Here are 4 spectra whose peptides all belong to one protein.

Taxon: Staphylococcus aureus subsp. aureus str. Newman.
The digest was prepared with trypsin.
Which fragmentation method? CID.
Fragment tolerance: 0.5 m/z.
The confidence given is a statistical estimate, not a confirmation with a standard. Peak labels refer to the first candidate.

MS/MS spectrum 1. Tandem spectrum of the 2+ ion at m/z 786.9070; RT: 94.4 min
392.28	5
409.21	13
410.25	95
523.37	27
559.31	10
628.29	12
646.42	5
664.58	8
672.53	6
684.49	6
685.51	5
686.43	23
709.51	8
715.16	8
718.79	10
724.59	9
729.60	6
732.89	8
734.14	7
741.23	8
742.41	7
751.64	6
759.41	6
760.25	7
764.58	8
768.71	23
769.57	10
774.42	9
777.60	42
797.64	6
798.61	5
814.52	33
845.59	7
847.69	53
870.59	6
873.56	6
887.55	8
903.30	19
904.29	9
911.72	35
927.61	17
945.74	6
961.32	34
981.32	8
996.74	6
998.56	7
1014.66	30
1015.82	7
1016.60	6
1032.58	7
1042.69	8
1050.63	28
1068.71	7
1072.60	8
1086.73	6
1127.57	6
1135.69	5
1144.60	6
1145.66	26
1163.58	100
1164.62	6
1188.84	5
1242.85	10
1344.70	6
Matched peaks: 410.25 y3 | 523.37 y4 | 686.43 y5 | 814.52 y6 | 927.61 y7 | 1014.66 y8 | 1242.85 y10 | 751.64 y12 2+ | 559.31 b5 | 646.42 b6 | 759.41 b7 | 887.55 b8 | 1050.63 b9 | 1163.58 b10 | 392.28 y3-H2O | 628.29 b6-H2O | 870.59 b8-NH3 | 1032.58 b9-H2O | 1145.66 b10-H2O | 1135.69 a10 | 777.60 precursor-H2O 2+ | 1015.82 y8 isotope | 1164.62 b10 isotope
Match: AC(cam)VDLSIQYIPQR(+10) (0.99)

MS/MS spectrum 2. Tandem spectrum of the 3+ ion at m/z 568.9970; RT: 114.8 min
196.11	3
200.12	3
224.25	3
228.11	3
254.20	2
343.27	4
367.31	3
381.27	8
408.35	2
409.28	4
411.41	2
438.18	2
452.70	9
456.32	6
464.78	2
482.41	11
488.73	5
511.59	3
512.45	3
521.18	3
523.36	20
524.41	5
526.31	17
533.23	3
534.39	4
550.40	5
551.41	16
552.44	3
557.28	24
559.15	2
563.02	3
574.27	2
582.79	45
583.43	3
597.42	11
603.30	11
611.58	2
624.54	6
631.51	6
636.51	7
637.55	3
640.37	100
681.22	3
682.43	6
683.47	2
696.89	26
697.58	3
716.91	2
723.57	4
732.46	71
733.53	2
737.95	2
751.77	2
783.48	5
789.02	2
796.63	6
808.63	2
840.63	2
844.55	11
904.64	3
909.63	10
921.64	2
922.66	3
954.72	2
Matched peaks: 411.41 y3 | 482.41 y4 | 597.42 y5 | 904.64 y8 | 452.70 y8 2+ | 526.31 y9 2+ | 582.79 y10 2+ | 640.37 y11 2+ | 696.89 y12 2+ | 732.46 y13 2+ | 789.02 y14 2+ | 409.28 b4-NH3 | 523.36 b5-H2O | 603.30 b11-H2O 2+ | 524.41 b5-H2O isotope
Match: QLAIDLFGNK(+8)DALIR(+10) (0.99)

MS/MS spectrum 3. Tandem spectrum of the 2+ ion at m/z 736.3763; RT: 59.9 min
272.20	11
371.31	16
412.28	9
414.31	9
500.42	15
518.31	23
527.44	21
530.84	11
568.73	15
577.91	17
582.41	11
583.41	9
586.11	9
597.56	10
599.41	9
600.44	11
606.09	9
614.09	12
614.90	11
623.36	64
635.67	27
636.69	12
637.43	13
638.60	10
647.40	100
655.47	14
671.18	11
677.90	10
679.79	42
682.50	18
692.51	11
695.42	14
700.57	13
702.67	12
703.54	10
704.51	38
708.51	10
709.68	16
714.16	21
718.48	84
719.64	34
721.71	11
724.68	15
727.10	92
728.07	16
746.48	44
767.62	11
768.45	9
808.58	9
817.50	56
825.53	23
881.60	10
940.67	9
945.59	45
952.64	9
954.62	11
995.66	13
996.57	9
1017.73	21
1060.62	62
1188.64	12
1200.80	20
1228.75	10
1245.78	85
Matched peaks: 272.20 y2 | 371.31 y3 | 518.31 y4 | 647.40 y5 | 746.48 y6 | 817.50 y7 | 945.59 y8 | 1060.62 y9 | 530.84 y9 2+ | 1188.64 y10 | 1245.78 y11 | 623.36 y11 2+ | 679.79 y12 2+ | 412.28 b4 | 527.44 b5 | 655.47 b6 | 825.53 b8 | 954.62 b9 | 1200.80 b11 | 637.43 b6-H2O | 708.51 b7-H2O | 808.58 b8-NH3 | 727.10 precursor-H2O 2+
Match: IIGQDQAVEM(ox)VSR(+10) (0.99)

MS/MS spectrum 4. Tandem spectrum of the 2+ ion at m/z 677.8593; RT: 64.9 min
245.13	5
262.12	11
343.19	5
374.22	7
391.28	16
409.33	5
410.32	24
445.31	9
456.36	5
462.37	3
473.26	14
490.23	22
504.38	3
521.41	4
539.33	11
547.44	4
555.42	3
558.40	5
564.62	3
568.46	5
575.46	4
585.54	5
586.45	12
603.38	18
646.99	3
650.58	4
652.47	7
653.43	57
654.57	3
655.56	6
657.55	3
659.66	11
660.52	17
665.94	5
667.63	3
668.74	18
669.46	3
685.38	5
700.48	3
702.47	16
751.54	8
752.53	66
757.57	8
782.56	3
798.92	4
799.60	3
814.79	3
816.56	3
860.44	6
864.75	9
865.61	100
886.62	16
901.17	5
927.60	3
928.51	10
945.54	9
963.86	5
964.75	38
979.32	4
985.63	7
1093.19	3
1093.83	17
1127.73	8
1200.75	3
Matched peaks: 410.32 y4 | 539.33 y5 | 653.43 y6 | 752.53 y7 | 865.61 y8 | 964.75 y9 | 1093.83 y10 | 547.44 y10 2+ | 262.12 b2 | 391.28 b3 | 490.23 b4 | 603.38 b5 | 702.47 b6 | 816.56 b7 | 945.54 b8 | 1200.75 b11 | 521.41 y5-H2O | 245.13 b2-NH3 | 374.22 b3-NH3 | 473.26 b4-NH3 | 586.45 b5-NH3 | 685.38 b6-NH3 | 927.60 b8-H2O | 928.51 b8-NH3 | 462.37 a4 | 575.46 a5 | 668.74 precursor-H2O 2+ | 654.57 y6 isotope
Match: FNEVLVNEPSAK(+8) (0.99)

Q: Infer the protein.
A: ATP-dependent Clp protease ATP-binding subunit ClpL (clpL, Q99R88).

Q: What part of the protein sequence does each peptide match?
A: FNEVLVNEPSAK (255-266), ACVDLSIQYIPQR (294-306), IIGQDQAVEMVSR (422-434), QLAIDLFGNKDALIR (469-483).

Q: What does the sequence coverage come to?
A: Out of 701 residues, 53; that is 8%.